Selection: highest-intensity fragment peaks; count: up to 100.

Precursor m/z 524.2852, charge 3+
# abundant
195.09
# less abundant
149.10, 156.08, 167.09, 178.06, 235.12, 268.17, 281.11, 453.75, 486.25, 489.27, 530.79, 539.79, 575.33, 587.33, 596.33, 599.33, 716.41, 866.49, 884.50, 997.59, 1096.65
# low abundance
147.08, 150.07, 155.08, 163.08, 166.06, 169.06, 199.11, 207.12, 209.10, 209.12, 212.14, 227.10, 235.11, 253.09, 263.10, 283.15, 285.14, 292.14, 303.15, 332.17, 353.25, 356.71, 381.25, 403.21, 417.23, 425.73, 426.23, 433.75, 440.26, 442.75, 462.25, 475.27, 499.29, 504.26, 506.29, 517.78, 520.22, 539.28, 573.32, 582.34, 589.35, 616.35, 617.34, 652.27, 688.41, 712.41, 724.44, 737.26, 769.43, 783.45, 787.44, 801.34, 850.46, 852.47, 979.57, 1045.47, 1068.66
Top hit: GHPGIIPPHATLVFD (near certain, 99%)
Formula: C74H111N19O19
Monoisotopic mass: 1569.8304 Da
Precursor mass error: +2.2 ppm
Bonds covered: 10 of 14
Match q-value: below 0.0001
From protein: Peptidyl-prolyl cis-trans isomerase FKBP1A (Fkbp1a, P26883)
Species: Mus musculus
Precursor neutral mass: 1569.834 Da
Order taken from the database: G1-H2, G4-I5, F14-D15
Annotation: 167.09 (a2), 195.09 (b2), 263.10 (y2-H2O), 268.17 (int. PGI), 281.11 (y2), 292.14 (b3), 332.17 (int. PPH), 381.25 (int. PGII), 403.21 (int. PPHA), 453.75 (b9^2), 462.25 (b5), 489.27 (b10^2), 504.26 (int. PPHAT), 530.79 (b11-H2O^2), 539.79 (b11^2), 575.33 (b6), 587.33 (b12-H2O^2), 596.33 (b12^2), 617.34 (int. PPHATL), 769.43 (b8)

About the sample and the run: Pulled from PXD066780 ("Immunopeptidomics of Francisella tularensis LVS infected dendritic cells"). The analysis was done without digesting the sample with a protease. The mass spectrometer used for acquisition was Q Exactive.